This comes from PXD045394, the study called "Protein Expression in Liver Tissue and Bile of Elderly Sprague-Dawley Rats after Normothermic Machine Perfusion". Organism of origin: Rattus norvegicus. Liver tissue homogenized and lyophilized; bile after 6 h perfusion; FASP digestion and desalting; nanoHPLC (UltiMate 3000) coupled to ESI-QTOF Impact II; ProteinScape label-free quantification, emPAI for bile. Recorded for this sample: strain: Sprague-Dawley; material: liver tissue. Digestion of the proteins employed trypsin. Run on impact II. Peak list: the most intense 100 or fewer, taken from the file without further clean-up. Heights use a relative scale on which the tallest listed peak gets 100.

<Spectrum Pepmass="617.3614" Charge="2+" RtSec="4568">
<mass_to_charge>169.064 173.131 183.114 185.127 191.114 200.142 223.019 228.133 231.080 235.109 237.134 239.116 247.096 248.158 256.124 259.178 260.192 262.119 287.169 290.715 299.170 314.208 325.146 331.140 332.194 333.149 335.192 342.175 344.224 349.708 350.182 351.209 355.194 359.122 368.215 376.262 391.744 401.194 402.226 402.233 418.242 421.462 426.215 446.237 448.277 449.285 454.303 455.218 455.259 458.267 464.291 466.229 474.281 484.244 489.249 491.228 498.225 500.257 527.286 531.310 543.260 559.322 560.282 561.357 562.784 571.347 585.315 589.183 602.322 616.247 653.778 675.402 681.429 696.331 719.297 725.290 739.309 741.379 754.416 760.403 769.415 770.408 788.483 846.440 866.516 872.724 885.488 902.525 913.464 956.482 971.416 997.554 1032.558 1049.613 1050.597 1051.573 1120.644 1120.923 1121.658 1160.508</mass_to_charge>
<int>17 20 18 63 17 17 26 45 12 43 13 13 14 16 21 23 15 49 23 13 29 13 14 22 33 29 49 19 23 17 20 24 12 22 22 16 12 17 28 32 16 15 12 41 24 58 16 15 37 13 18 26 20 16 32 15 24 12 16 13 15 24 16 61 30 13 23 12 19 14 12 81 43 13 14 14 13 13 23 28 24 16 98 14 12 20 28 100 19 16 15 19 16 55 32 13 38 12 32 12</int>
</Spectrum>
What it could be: {"IAFNINLLSTK": "confident"}
PTMs: none | Chemical formula: C57H96N14O16 | Calculated mass: 1232.7129 Da | Mass error: -3.7 ppm | Matched intensity: 33% | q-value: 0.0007 | From protein: Formimidoyltransferase-cyclodeaminase (Ftcd, O88618) | Peptide ends: one end was not made by the enzyme
Identified fragments: 185.127 (b2); 248.158 (y2); 314.208 (int LLS); 332.194 (b3); 335.192 (y3); 342.175 (int NIN); 418.242 (a4); 446.237 (b4); 448.277 (y4); 454.303 (int INLL); 455.259 (int NINL); 559.322 (b5); 561.357 (y5); 675.402 (y6); 769.415 (b7-NH3); 788.483 (y7); 885.488 (y8-NH3); 902.525 (y8); 1032.558 (y9-NH3); 1120.644 (y10)